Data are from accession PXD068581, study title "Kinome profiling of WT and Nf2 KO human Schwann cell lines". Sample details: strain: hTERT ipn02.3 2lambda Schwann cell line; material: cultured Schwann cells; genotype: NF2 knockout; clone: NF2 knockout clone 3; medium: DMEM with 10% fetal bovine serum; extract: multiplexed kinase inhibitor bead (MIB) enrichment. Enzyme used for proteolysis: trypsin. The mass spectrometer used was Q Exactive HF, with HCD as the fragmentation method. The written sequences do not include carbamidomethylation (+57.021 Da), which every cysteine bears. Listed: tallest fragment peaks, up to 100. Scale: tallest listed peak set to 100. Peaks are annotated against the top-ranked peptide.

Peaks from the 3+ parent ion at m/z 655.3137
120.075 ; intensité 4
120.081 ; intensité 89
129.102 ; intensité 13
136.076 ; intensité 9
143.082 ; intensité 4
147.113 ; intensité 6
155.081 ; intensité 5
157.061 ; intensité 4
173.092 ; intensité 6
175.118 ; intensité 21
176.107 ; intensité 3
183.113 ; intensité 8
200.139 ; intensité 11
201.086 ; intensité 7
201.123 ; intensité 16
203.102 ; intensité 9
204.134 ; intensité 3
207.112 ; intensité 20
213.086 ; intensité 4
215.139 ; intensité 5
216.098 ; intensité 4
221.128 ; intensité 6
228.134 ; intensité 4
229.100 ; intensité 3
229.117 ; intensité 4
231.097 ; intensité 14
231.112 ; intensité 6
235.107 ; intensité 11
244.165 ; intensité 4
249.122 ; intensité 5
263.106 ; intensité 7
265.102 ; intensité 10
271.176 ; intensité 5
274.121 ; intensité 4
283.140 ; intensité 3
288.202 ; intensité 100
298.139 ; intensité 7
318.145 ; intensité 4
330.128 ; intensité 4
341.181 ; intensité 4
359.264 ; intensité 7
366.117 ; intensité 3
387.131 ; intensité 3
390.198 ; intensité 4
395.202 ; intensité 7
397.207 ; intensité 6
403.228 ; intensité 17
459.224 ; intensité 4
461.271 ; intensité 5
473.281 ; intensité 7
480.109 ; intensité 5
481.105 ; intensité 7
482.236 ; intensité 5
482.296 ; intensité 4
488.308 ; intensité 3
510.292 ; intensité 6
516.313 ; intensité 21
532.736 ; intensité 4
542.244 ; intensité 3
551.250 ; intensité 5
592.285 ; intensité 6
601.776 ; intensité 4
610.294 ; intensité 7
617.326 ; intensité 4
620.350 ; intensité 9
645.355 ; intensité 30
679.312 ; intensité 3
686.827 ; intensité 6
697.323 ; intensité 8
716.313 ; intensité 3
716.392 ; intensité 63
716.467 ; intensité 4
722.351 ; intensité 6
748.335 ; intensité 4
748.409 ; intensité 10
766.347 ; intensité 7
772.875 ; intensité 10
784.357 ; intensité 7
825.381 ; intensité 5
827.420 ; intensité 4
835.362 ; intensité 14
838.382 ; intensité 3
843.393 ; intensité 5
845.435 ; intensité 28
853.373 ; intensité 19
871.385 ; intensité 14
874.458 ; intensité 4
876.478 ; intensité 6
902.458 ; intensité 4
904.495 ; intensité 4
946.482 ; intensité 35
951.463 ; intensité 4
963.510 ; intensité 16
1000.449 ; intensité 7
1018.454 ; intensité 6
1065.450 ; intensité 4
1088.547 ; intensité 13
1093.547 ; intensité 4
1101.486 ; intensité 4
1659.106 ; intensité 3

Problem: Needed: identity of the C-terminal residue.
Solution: Arginine (R).

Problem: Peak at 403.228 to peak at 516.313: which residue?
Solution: The gap amounts to 113.085; the matching residue is leucine or isoleucine (L/I) at residue mass 113.084.

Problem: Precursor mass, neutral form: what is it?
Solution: 1962.919 Da, i.e. (m/z − 1.00728) × 3.

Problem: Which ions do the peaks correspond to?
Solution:
- 175.12: y_1 +R
- 288.20: y_2 +I
- 403.23: y_3 +D
- 516.31: y_4 +I
- 645.36: y_5 +E
- 716.39: y_6 +A
- 845.44: y_7 +E
- 946.48: y_8 +T
- 1093.55: y_9 +F
- 395.20: b_4
- 482.24: b_5 +S
- 610.29: b_6 +Q
- 697.32: b_7 +S
- 784.36: b_8 +S
- 871.39: b_9 +S
- 1018.45: b_10 +F
- 271.18: y_2-NH3
- 827.42: y_7-H2O
- 592.29: b_6-H2O
- 679.31: b_7-H2O
- 766.35: b_8-H2O
- 853.37: b_9-H2O
- 1000.45: b_10-H2O
- 1101.49: b_11-H2O
- 551.25: b_11-H2O++
- 843.39: a_9
- 173.09: EA-CO internal
- 183.11: SI-H2O internal
- 201.09: EA internal
- 201.12: SI internal
- 203.10: TE-CO internal
- 207.11: SF-CO internal
- 213.09: TE-H2O internal
- 216.10: SQ internal
- 221.13: FT-CO internal
- 229.12: ID internal
- 231.10: TE internal
- 231.11: FT-H2O internal
- 235.11: SF internal
- 249.12: FT internal
- 330.13: EAE internal
- 120.08: immonium F

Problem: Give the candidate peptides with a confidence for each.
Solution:
  GSIHSQSSSFTEAEIDIR (high, 99%)

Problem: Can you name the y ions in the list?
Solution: y1, y2, y3, y4, y5, y6, y7, y8 and y9.

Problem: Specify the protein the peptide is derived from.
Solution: Protein MON2 homolog (MON2, Q7Z3U7), residues 1556 to 1573.

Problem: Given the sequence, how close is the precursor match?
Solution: From the calculated m/z, 655.3167, an error of -4.6 ppm follows.